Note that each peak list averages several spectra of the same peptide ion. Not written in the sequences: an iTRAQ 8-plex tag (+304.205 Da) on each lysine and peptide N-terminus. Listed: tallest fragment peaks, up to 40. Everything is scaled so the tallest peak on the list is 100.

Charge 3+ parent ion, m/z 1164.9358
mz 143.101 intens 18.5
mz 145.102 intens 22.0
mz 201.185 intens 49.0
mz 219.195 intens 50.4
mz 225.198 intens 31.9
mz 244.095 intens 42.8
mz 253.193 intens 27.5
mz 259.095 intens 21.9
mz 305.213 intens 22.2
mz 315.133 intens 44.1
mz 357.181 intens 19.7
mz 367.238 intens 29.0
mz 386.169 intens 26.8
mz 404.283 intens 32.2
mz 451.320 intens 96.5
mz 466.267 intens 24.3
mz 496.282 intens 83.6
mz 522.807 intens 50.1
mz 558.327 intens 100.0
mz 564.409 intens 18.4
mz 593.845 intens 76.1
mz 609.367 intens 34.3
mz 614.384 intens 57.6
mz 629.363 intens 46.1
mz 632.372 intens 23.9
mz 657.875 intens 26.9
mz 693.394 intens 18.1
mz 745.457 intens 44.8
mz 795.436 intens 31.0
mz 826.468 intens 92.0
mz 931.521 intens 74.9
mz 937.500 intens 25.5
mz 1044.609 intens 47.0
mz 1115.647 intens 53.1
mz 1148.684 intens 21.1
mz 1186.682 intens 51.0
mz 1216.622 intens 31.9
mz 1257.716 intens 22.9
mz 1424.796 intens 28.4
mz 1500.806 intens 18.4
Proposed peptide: VNNIGEIAAAGADMFVAGSAIFDQPDYK
Chance of being right: 0.90
Mods: only the fixed ones
Chemical formula: C142[13C]14H242N38[15N]2O48S
Monoisotopic mass: 3491.7856 Da
Matched intensity: 48%
Organism: Escherichia coli
Annotated peaks: y1 at 451.32; y2 at 614.38; y4 at 826.47; y7 at 1216.62; b1 at 404.28; b3 at 632.37; b4 at 745.46; b6 at 931.52; b7 at 1044.61; b8 at 1115.65; b9 at 1186.68; b10 at 1257.72; b13 at 1500.81; y5-NH3 at 937.50; internal DQ at 244.10; internal AGAD at 315.13; tag ion at 305.21

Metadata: Origin (species): Escherichia coli. These are HCD spectra.